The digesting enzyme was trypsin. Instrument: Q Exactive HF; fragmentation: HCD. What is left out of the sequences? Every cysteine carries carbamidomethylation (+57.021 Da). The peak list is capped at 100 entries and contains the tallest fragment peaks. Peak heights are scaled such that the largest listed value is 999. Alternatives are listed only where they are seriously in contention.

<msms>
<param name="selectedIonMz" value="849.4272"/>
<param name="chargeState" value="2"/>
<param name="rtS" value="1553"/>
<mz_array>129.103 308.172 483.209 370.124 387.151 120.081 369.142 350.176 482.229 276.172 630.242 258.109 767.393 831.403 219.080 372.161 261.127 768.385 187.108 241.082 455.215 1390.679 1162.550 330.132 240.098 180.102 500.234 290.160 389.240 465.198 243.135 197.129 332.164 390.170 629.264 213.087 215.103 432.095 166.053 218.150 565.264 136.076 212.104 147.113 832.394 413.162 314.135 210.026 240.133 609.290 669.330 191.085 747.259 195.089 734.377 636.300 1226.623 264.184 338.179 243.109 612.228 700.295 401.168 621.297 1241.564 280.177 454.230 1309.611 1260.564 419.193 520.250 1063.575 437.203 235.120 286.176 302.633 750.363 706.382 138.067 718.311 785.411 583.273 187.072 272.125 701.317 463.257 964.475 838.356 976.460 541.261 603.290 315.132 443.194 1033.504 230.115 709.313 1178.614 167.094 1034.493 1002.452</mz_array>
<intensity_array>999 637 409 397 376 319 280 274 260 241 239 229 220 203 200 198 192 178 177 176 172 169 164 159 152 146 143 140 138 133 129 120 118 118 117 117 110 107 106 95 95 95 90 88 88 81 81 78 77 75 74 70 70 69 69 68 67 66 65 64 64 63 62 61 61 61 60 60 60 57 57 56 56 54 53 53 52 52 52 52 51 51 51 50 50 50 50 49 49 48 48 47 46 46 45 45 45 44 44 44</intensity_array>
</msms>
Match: LGHPDTLNQGEFKEL 0.99
PTMs: none
Monoisotopic mass: 1696.8420 Da
Intensity explained: 20%
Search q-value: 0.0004
Observed mass: 1696.840 Da
Termini: one end was not made by the enzyme
Stretches of unproven order: L1-H3, P4-D5, N8-G10, K13-L15
Fragment annotation: b3 at 308.172 | imm. F at 120.081 | b8-17 at 831.403 | y12 at 1390.679 | b11 at 1162.550 | b3-18 at 290.160 | y3 at 389.240 | y2-18 at 243.135 | b7 at 734.377 | b6 at 621.297 | a3 at 280.177 | b12 at 1309.611 | b5 at 520.250 | a7 at 706.382 | y8 at 964.475 | b6-18 at 603.290 | b10 at 1033.504 | y10 at 1178.614